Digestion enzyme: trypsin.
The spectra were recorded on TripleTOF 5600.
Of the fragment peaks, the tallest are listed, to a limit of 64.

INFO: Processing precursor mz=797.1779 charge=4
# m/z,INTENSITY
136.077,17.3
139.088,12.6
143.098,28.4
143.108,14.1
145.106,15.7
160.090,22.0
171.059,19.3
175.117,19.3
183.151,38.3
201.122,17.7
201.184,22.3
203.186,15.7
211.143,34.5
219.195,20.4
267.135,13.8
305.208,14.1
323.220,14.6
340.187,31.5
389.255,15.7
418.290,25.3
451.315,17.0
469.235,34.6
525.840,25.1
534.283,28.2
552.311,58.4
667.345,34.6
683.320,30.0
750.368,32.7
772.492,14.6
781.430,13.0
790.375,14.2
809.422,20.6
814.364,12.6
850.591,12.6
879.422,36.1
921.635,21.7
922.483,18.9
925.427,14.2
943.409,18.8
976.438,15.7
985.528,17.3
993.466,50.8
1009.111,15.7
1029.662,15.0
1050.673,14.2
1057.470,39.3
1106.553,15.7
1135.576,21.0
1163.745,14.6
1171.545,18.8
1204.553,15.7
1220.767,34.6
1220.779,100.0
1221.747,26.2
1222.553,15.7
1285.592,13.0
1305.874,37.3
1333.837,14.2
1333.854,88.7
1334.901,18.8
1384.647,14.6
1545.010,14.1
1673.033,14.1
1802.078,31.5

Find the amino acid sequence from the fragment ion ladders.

Neutral mass 3184.682 Da (precursor m/z 797.1779, 4+).

Take water plus a proton (19.018) as the start and read the y series from the C-terminus:
y1 175.117: +156.099 = R
y3 389.255: +214.138 = a gap (could be L/I + T, in either order)
y4 552.311: +163.056 = Y
y5 667.345: +115.034 = D
y6 814.364: +147.019 = M(+15.99)
y7 943.409: +129.045 = E
y8 1057.470: +114.061 = N
y10 1285.592: +228.122 = a gap (could be D + L/I, or E + V, in either order)
y11 1384.647: +99.055 = V
MH+ - last y ion: 1801.04 = an unassigned stretch

b-ion series, N-terminus onward, starting at 1.007 (a proton):
b1 418.290: +417.283 = L/I with the terminal +304.21
b2 850.591: +432.301 = K(+304.21)
b3 921.635: +71.044 = A
b4 1050.673: +129.038 = E
b5 1163.745: +113.072 = L/I
b6 1220.779: +57.034 = G
b7 1333.854: +113.075 = L/I
b(n) 1673.033: +339.179 = an unassigned stretch
b(n) 1802.078: +129.045 = E

Reading, N- to C-terminus: (itraq8)-LK(itraq8)AELGL<339.179>EV<228.122>NEM(ox)DY<214.138>R (unresolved stretches are given as masses). Any L could be I.

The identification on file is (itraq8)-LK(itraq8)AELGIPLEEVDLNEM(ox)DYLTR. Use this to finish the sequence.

339.179 Da is PLE, whose residues add up to 339.179.
228.122 Da is DL, whose residues add up to 228.111.
214.138 Da is LT, whose residues add up to 214.132.
Peptide mass: 3184.715 Da (calculated).

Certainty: 0.99
Identified fragments: 1220.779 -> b(6), 1333.854 -> b(7), 552.311 -> y(4), 1057.470 -> y(8), 667.345 -> y(5), 211.143 -> internal IP, 340.187 -> internal PLE, 1802.078 -> b(11), 683.320 -> internal PLEEVD, 418.290 -> b(1), 525.840 -> b(4) 2+, 921.635 -> b(3), 175.117 -> y(1), 943.409 -> y(7), 136.077 -> imm. Y, 389.255 -> y(3), 1384.647 -> y(11), 1163.745 -> b(5), 772.492 -> b(9) 2+, 1050.673 -> b(4), 925.427 -> y(7)-H2O, 305.208 -> intact tag, 1673.033 -> b(10), 1285.592 -> y(10), 814.364 -> y(6), 850.591 -> b(2)